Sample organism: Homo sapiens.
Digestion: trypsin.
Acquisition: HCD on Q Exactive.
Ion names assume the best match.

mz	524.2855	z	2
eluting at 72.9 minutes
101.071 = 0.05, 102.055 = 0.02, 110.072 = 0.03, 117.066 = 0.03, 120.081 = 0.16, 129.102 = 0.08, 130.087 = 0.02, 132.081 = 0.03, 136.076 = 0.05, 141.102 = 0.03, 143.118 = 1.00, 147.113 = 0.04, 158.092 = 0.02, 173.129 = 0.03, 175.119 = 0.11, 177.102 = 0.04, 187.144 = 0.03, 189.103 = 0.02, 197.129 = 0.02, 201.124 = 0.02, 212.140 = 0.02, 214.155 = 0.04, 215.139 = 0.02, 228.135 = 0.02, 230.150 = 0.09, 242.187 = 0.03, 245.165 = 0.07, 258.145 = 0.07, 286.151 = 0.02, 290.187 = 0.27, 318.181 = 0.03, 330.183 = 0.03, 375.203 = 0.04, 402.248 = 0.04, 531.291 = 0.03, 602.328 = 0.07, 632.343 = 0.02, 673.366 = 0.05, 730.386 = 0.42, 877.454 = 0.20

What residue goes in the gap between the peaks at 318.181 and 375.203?
The separation is 57.022, consistent with glycine (G) at residue mass 57.021.

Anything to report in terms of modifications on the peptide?
Yes. What should be reported: carbamidomethylation on the N-terminus.

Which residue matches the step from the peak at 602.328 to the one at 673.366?
A difference of 71.038 is observed; it matches alanine (A), residue mass 71.037.

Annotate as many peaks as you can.
101.071 Imm-Q; 102.055 Imm-E; 120.081 Imm-F; 143.118 a1; 158.092 y1-NH3; 175.119 y1; 228.135 VQ internal; 286.151 y2-NH3; 290.187 a2; 318.181 b2; 375.203 b3; 402.248 y3; 531.291 y4; 602.328 y5; 673.366 y6; 730.386 y7; 877.454 y8

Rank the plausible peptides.
[Carbamidomethyl]-LFGAAEVQR, probability 0.85

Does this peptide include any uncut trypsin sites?
No.